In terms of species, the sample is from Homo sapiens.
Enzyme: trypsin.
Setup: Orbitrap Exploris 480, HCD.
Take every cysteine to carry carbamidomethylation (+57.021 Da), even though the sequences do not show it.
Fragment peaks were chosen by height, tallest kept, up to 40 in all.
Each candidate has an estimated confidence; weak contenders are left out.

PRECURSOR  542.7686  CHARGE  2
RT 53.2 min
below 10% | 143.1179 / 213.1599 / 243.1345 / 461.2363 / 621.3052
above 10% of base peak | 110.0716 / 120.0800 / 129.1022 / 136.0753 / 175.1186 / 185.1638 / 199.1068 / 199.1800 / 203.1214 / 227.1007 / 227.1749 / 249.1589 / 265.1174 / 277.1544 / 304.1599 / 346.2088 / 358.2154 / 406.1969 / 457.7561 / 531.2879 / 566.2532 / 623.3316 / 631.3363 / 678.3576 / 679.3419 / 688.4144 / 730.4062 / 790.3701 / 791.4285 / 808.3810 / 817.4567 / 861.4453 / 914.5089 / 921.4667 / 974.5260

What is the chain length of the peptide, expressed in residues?
Its length is 8 residues.

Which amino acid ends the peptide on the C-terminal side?
Residue: arginine (R).

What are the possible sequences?
YLEIFDER
Chance of being right: 99%
Lower-ranked matches: -

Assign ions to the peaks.
- 808.3810: y6+
- 136.0753: immonium Y
- 249.1589: a2+
- 679.3419: y5+
- 304.1599: y2+
- 566.2532: y4+
- 277.1544: b2+
- 921.4667: y7+
- 120.0800: immonium F
- 175.1186: y1+
- 406.1969: b3+
- 790.3701: y6-H2O+
- 461.2363: y7++
- 243.1345: internal LE

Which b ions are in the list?
b2 and b3.

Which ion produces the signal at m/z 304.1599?
m/z 304.1599 corresponds to y2+, i.e. the last 2 residues (ER), charge 1+.